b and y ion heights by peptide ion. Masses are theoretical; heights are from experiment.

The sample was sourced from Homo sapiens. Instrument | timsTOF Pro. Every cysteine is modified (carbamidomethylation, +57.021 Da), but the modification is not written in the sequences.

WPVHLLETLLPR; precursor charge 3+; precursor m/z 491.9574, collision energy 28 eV
317.179:0.956 <b5^2>
385.256:0.721 <y3>
438.242:0.956 <b7^2>
498.340:0.941 <y4>
520.267:0.485 <b4>
546.332:0.618 <y9^2>
599.388:0.779 <y5>
633.351:1.000 <b5>
728.430:0.309 <y6>
746.435:0.897 <b6>
841.514:0.529 <y7>
954.598:0.559 <y8>
1091.657:0.676 <y9>

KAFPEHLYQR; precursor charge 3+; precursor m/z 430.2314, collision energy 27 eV
290.166:0.580 <y4^2>
303.178:0.382 <y2>
358.696:0.817 <y5^2>
423.217:0.756 <y6^2>
444.261:0.183 <b4>
466.241:0.542 <y3>
471.743:1.000 <y7^2>
545.277:0.092 <y8^2>
573.303:0.176 <b5>
579.325:0.947 <y4>
710.362:0.344 <b6>
716.384:0.473 <y5>
845.426:0.580 <y6>
942.479:0.366 <y7>
1089.548:0.473 <y8>

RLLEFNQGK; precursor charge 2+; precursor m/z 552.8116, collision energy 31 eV
204.134:0.505 <y2>
270.192:0.417 <b2>
332.193:0.161 <y3>
383.277:0.354 <b3>
446.236:0.349 <y4>
512.319:0.854 <b4>
593.304:0.328 <y5>
659.388:0.125 <b5>
722.347:0.245 <y6>
773.430:1.000 <b6>
835.431:0.276 <y7>
901.489:0.510 <b7>
948.515:0.052 <y8>
958.510:0.057 <b8>

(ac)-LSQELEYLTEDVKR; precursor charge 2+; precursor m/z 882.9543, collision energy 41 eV
243.134:0.180 <b2>
303.214:0.136 <y2>
371.193:0.207 <b3>
402.282:0.173 <y3>
500.235:1.000 <b4>
517.309:0.279 <y4>
613.319:0.164 <b5>
646.352:0.180 <y5>
742.362:0.229 <b6>
747.400:0.294 <y6>
860.484:0.384 <y7>
905.425:0.118 <b7>
1023.547:0.254 <y8>
1119.557:0.031 <b9>
1152.589:0.133 <y9>
1248.599:0.130 <b10>
1265.674:0.031 <y10>
1394.716:0.037 <y11>
1522.775:0.081 <y12>

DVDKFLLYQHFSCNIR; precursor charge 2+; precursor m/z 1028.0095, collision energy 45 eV
330.130:0.549 <b3>
402.246:0.141 <y3>
605.293:0.676 <b5>
649.309:1.000 <y5>
718.377:0.732 <b6>
796.377:0.704 <y6>
831.461:0.718 <b7>
933.436:0.465 <y7>
994.524:0.437 <b8>
1061.495:0.493 <y8>
1224.558:0.789 <y9>
1337.642:0.465 <y10>

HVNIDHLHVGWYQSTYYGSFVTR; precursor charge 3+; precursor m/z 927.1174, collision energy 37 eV
237.135:0.500 <b2>
375.235:0.553 <y3>
464.262:0.386 <b4>
483.749:0.409 <b8^2>
496.745:0.364 <y8^2>
533.283:0.667 <b9^2>
561.794:0.508 <b10^2>
579.289:0.432 <b5>
609.336:0.583 <y5>
654.815:0.515 <y11^2>
654.833:0.576 <b11^2>
666.357:1.000 <y6>
716.347:0.439 <b6>
736.346:0.553 <y12^2>
736.365:0.530 <b12^2>
800.394:0.583 <b13^2>
829.420:0.553 <y7>
829.432:0.470 <b7>
843.910:0.523 <b14^2>
894.434:0.076 <b15^2>
966.490:0.462 <b8>
975.960:0.341 <y16^2>
975.966:0.417 <b16^2>
992.484:0.159 <y8>
1032.502:0.341 <y17^2>
1093.531:0.280 <y9>
1122.580:0.076 <b10>
1129.524:0.409 <b19^2>
1158.545:0.076 <y19^2>
1180.563:0.295 <y10>
1215.087:0.402 <y20^2>
1252.593:0.295 <b21^2>
1272.109:0.705 <y21^2>
1308.622:0.197 <y11>
1308.660:0.114 <b11>
1321.643:0.432 <y22^2>

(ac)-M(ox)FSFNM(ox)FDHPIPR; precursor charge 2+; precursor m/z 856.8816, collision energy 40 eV
272.172:0.049 <y2>
337.122:0.241 <b2>
385.256:0.374 <y3>
424.154:0.281 <b3>
482.309:1.000 <y4>
571.222:0.379 <b4>
619.367:0.695 <y5>
685.265:0.296 <b5>
734.394:0.305 <y6>
832.300:0.384 <b6>
881.463:0.369 <y7>
1028.498:0.143 <y8>
1142.541:0.177 <y9>
1231.455:0.310 <b9>
1289.609:0.118 <y10>
1441.592:0.172 <b11>

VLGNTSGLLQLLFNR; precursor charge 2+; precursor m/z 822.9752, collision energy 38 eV
289.162:1.000 <y2>
384.224:1.000 <b4>
436.230:0.920 <y3>
485.272:0.380 <b5>
549.314:0.790 <y4>
572.304:0.680 <b6>
629.325:0.570 <b7>
662.398:0.300 <y5>
742.409:0.590 <b8>
790.457:0.320 <y6>
855.493:0.150 <b9>
903.541:0.430 <y7>
983.552:0.130 <b10>
1016.625:0.130 <y8>
1073.647:0.700 <y9>
1096.636:0.330 <b11>
1160.679:0.530 <y10>
1261.726:0.100 <y11>
1356.789:0.240 <b13>
1432.791:0.690 <y13>

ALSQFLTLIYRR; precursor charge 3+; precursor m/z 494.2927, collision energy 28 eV
360.729:0.469 <y5^2>
411.253:0.177 <y6^2>
467.795:0.239 <y7^2>
494.283:0.420 <y3>
541.329:0.588 <y8^2>
547.287:0.247 <b5>
605.359:0.288 <y9^2>
607.367:0.370 <y4>
648.875:1.000 <y10^2>
653.880:0.255 <b11^2>
705.417:0.169 <y11^2>
720.452:0.045 <y5>
821.499:0.165 <y6>
874.503:0.247 <b8>
934.583:0.329 <y7>
1081.652:0.185 <y8>
1209.710:0.198 <y9>

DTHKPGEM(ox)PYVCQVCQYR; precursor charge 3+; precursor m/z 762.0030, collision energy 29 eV
338.182:0.709 <y2>
456.698:0.460 <b8^2>
466.241:0.548 <y3>
482.236:0.508 <b4>
505.224:0.274 <b9^2>
507.218:0.637 <y7^2>
556.752:1.000 <y8^2>
586.756:0.807 <b10^2>
626.271:0.460 <y4>
636.290:0.411 <b11^2>
686.810:0.476 <y10^2>
725.340:0.847 <y5>
760.328:0.411 <y11^2>
765.353:0.081 <b7>
780.334:0.637 <b13^2>
829.869:0.645 <b14^2>
853.398:0.210 <y6>
901.887:0.194 <y14^2>
909.884:0.532 <b15^2>
912.388:0.427 <b8>
965.934:0.323 <y15^2>
973.913:0.266 <b16^2>
1013.429:0.686 <y7>
1034.464:0.097 <y16^2>
1112.498:0.081 <y8>
1271.573:0.444 <b11>
1275.561:0.306 <y9>
1372.614:0.185 <y10>

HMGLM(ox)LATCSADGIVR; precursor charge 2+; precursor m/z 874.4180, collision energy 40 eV
269.107:0.196 <b2>
439.212:0.447 <b4>
444.293:0.714 <y4>
559.320:0.893 <y5>
586.248:0.982 <b5>
630.357:0.786 <y6>
699.332:0.179 <b6>
871.416:0.821 <b8>
877.420:0.679 <y8>
978.467:0.804 <y9>
1049.504:0.643 <y10>
1162.589:1.000 <y11>
1309.624:0.857 <y12>

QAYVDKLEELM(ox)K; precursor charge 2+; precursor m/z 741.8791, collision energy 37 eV
294.148:0.341 <y2>
363.166:0.682 <b3>
407.232:0.312 <y3>
462.235:0.249 <b4>
536.275:0.619 <y4>
577.262:0.162 <b5>
665.317:0.254 <y5>
705.357:0.312 <b6>
778.401:1.000 <y6>
818.441:0.330 <b7>
906.496:0.220 <y7>
947.483:0.376 <b8>
1021.523:0.289 <y8>
1120.592:0.243 <y9>
1283.655:0.058 <y10>
1336.645:0.208 <b11>